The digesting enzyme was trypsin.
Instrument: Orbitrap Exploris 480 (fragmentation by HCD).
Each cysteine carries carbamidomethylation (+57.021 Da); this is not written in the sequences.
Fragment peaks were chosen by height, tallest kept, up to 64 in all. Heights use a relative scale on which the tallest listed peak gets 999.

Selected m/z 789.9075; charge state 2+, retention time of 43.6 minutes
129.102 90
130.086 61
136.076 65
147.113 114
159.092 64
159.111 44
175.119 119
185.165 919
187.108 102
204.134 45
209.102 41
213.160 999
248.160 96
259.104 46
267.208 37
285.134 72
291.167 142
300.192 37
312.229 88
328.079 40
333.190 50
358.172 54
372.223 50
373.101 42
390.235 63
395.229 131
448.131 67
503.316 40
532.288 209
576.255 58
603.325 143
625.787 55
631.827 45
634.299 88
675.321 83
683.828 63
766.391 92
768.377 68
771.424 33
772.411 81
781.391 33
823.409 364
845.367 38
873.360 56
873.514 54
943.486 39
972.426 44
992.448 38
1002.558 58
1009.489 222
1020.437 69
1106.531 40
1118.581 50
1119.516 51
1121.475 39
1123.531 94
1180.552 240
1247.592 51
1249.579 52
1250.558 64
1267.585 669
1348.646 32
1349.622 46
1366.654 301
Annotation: 213.160: b2; 185.165: a2; 1267.585: y11; 823.409: y7; 1366.654: y12; 1180.552: y10; 1009.489: y8; 532.288: y4; 603.325: y5; 395.229: y3; 147.113: y1; 187.108: int(VS); 248.160: y2; 1123.531: y9; 766.391: y6; 129.102: y1-H2O; 634.299: y11++; 312.229: b3; 675.321: y12-NH3++; 285.134: int(HF); 136.076: imm(Y); 159.092: imm(W); 1250.558: y11-NH3; 683.828: y12++; 130.086: y1-NH3; 625.787: y11-NH3++; 358.172: int(VSGN); 1249.579: y11-H2O; 1349.622: y12-NH3; 259.104: int(SGN); 159.111: int(VS-CO); 209.102: int(AH); 300.192: int(LVS); 781.391: prec-NH3++; 1348.646: y12-H2O
Leading candidate: VLVSGNWGYAHFTK
Confidence: 99%
PTMs: none
Formula: C75H107N19O19
Monoisotopic mass: 1577.7991 Da
Share of listed intensity explained: 79%
Neutral mass: 1577.800 Da